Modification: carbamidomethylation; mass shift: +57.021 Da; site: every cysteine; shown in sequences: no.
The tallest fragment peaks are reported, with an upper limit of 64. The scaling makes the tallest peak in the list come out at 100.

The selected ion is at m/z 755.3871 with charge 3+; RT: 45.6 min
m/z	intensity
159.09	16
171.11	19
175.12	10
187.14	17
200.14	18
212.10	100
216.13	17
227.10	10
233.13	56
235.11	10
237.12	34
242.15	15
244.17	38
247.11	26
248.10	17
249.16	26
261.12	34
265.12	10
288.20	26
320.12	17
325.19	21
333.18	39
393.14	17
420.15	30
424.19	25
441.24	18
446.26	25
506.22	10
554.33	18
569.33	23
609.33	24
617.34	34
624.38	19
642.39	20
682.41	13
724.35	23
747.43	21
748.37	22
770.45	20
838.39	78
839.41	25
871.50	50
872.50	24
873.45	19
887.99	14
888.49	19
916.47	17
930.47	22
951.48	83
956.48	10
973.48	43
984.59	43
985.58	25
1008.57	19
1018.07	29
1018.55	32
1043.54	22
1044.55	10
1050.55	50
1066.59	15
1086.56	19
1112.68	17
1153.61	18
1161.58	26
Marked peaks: 242.15: AGL internal, 248.10: b2+, 320.12: FGD internal, 333.18: y3+, 393.14: NDY internal, 420.15: b4+, 446.26: y4+, 506.22: LNDY internal, 609.33: y5+, 724.35: y6+, 748.37: b7+, 838.39: y7+, 951.48: y8+, 973.48: b10+, 1050.55: y9+, 1086.56: b11+, 1161.58: y10-NH3+
Top candidate: (carb)-GFGDLKSPAGLQVLNDYLADK
Confidence: 85%
Chemical formula: C101H158N26O33 | Mass error: -4.0 ppm | Cleavages seen: 12 of 20 | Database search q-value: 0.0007 | Stretches of unproven order: G1-F2, G3-D4, L5-S7, P8-G10, A19-K21

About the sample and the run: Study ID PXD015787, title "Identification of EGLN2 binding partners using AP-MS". The sample was sourced from Homo sapiens. Proteins were digested with trypsin. Fragmentation by HCD; spectra measured on Q Exactive.